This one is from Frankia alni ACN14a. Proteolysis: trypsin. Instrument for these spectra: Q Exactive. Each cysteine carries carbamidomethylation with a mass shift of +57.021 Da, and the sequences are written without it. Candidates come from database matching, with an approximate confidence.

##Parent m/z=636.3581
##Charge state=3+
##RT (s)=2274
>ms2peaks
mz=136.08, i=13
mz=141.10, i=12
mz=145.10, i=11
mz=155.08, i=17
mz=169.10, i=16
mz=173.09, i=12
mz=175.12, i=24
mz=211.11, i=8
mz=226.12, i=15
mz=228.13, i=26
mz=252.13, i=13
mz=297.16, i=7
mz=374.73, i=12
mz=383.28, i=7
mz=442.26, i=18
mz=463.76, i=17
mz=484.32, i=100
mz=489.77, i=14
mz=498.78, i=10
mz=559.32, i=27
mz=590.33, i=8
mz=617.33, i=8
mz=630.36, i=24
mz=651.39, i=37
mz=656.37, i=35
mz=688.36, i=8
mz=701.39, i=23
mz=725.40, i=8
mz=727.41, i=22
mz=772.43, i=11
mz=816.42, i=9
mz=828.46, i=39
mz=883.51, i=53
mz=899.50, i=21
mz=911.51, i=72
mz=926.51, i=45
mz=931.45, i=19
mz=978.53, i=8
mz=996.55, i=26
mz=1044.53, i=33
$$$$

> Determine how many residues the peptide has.
A total of 19 residues.

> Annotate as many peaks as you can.
mz,ion
175.12,y1
484.32,y4
656.37,y6
727.41,y7
828.46,y8
899.50,y9
996.55,y10
498.78,y10^2+
383.28,b3
651.39,b7
374.73,b8^2+
911.51,b9
978.53,y10-H2O
489.77,y10-H2O^2+
883.51,a9
141.10,internal-PA-CO
145.10,internal-AT-CO
155.08,internal-PG
169.10,internal-PA
173.09,internal-AT
136.08,imm(Y)

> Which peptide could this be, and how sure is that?
1. LIRPGGGPYPATAGDPVLR (99%)

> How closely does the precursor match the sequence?
Calc. m/z 636.3548, error +5.2 ppm.